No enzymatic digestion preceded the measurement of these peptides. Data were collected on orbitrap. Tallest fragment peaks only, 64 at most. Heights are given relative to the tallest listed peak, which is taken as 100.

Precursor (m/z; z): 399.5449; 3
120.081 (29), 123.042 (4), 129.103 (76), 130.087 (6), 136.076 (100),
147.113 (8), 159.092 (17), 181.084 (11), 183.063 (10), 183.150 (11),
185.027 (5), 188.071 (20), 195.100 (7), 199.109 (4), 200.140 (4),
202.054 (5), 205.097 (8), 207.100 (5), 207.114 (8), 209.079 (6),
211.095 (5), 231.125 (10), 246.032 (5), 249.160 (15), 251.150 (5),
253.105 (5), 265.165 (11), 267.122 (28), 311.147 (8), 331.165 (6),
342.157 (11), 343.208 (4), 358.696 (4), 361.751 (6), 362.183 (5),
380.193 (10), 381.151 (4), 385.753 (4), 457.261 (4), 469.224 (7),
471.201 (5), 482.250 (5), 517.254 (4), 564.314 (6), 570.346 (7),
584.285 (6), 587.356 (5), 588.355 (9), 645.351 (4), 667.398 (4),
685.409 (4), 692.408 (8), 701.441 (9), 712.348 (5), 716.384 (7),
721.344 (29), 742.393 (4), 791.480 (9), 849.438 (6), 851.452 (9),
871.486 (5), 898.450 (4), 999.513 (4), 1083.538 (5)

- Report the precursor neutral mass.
  The neutral mass is 1195.613 Da, from (m/z − 1.00728) × 3.

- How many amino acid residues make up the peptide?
  Its length is 9 residues.

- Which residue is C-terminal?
  W (tryptophan).

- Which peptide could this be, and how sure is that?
  IYAKHLEHW, probability 99%

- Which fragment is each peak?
  136.076  Imm-Y
159.092  Imm-W
205.097  y1
249.160  a2
342.157  y2
362.183  internal HLE-H2O
380.193  internal HLE
471.201  y3
517.254  internal HLEH
584.285  y4
721.344  y5
849.438  y6
1083.538  y8

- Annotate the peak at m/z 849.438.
  The ion at m/z 849.438 is y6, corresponding to the last 6 residues (KHLEHW), charge 1+.